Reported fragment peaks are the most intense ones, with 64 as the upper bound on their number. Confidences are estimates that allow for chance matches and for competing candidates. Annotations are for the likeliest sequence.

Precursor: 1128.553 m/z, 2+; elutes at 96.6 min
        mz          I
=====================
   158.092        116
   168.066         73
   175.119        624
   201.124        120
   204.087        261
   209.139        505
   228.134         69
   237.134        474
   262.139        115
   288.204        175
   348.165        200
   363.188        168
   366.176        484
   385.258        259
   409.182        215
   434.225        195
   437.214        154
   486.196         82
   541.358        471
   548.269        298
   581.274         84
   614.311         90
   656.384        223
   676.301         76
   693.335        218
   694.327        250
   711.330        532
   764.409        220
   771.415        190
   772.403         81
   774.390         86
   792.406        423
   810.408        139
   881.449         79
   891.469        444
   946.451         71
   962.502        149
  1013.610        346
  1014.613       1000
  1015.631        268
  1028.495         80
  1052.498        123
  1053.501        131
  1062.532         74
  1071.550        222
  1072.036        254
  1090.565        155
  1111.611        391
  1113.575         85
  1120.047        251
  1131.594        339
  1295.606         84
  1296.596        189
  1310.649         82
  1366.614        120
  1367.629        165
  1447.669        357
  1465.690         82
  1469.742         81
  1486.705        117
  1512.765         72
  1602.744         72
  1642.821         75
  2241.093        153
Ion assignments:
  175.119 y1
  288.204 y2
  385.258 y3
  541.358 y4
  656.384 y5
  771.415 y6
  1113.575 y9
  366.176 b3
  437.214 b4
  581.274 b6
  158.092 y1-NH3
  1310.649 y12-H2O
  1062.532 y20-NH3++
  348.165 b3-H2O
  201.124 a2
  1120.047 p-NH3++
Top candidate: DLHASGFSLSGAQVDDDRPIR, probability 99%
Molecular formula: C95H150N30O34 | Calculated monoisotopic mass: 2255.0931 Da | Intensity explained: 26% | Bond coverage: 10 of 20 | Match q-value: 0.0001 | Precursor neutral mass: 2255.091 Da

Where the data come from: The analysed material came from Schistosoma mansoni. The sample: material: male head; time: adult, 45 days after mouse infection; sex: male. Protein digestion was performed with trypsin.